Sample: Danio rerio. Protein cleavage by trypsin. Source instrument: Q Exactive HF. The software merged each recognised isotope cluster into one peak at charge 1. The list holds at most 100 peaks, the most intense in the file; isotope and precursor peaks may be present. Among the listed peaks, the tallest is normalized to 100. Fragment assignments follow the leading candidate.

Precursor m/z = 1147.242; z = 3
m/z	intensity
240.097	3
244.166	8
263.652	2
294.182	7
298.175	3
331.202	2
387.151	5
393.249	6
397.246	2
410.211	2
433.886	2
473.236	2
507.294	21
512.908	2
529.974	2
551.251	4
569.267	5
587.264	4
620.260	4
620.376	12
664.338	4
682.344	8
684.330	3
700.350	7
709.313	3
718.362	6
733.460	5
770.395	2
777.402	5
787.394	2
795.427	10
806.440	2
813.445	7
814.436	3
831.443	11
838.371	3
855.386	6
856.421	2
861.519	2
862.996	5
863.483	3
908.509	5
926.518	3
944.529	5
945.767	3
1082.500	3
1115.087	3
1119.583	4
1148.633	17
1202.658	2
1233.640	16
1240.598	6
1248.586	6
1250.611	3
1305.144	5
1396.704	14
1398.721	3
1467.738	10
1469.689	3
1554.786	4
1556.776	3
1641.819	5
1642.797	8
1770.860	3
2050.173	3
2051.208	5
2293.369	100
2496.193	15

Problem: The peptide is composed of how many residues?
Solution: 31 residues in total.

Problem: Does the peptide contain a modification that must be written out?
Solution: The answer is no.

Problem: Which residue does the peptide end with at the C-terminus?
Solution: K, lysine.

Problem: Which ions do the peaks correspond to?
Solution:
- y(2), 294.182
- internal PVT, 298.175
- b(4)-H2O, 387.151
- y(3), 393.249
- y(4), 507.294
- b(6)-H2O, 587.264
- y(5), 620.376
- b(7)-H2O, 700.350
- b(7), 718.362
- y(6), 733.460
- b(8)-H2O, 813.445
- b(8), 831.443
- y(7), 861.519
- b(9)-H2O, 926.518
- b(9), 944.529
- y(9), 1119.583
- y(10), 1233.640
- y(22)++, 1248.586
- y(23)++, 1305.144
- y(11), 1396.704
- y(12), 1467.738
- y(13), 1554.786
- y(14), 1641.819
- y(15), 1770.860
- y(22), 2496.193

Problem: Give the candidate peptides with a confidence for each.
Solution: DSTTSLLLLPVTENNAESSAYNEEQILNVFK, 0.99

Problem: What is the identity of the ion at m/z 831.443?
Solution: The signal at m/z 831.443 is annotated b(8): the first 8 residues (DSTTSLLL), charge 1+.